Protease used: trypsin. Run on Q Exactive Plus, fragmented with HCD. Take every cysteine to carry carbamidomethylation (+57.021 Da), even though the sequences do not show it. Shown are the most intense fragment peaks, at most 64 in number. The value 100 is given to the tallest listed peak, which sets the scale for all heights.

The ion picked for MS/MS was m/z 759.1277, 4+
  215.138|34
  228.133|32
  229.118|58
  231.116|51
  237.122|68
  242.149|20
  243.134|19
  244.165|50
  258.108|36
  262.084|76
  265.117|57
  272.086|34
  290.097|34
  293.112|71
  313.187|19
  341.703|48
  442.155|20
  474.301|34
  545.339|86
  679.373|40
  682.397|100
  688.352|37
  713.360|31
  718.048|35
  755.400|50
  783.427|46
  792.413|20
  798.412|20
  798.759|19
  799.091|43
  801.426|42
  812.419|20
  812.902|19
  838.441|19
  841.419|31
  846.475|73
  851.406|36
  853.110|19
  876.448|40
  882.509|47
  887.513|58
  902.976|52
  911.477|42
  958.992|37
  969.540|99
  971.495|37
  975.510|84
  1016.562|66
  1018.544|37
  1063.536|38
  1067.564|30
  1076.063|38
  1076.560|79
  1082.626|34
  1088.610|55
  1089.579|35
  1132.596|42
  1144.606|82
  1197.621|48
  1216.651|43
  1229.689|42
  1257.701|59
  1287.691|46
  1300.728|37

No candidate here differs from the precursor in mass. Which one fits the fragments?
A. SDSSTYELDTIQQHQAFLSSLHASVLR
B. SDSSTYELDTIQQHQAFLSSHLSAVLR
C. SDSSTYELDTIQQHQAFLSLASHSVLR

Candidate A: SDSSTYELDTIQQHQAFLSSLHASVLR.

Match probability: 0.99
Assignments: 228.133 -> y6^3; 272.086 -> b3-H2O; 290.097 -> b3; 341.703 -> y6^2; 474.301 -> y4; 545.339 -> y5; 679.373 -> y18^3; 682.397 -> y6; 755.400 -> y20^3; 783.427 -> y14^2; 798.412 -> y21^3; 838.441 -> y15-H2O^2; 882.509 -> y8; 902.976 -> y16-NH3^2; 911.477 -> y16^2; 969.540 -> y9; 1018.544 -> y18^2; 1067.564 -> y19-NH3^2; 1076.063 -> y19^2; 1076.560 -> y19^2 13C; 1082.626 -> y10; 1132.596 -> y20^2; 1229.689 -> y11; 1300.728 -> y12